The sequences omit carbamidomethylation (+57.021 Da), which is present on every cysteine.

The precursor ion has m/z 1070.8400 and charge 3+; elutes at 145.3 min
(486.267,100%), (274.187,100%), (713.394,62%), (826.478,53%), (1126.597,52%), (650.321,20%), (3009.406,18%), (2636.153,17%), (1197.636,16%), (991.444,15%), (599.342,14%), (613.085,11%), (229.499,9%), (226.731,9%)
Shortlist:
#1 ISTSSTDNQGGLACYGTTQAANWINLPDVR | 0.90
Formula: C135H212N40O49S | Error: -2.0 ppm | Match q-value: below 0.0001 | Species: Caenorhabditis elegans
Assigned peaks:
- 486.267: y4
- 274.187: y2
- 713.394: y6
- 826.478: y7
- 1126.597: y9
- 1197.636: y10

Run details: The origin of the sample is Caenorhabditis elegans. Sample conditions: material: whole worms; extract: tryptic digest of worm lysate. Digestion enzyme: trypsin. MS instrument: Q Exactive.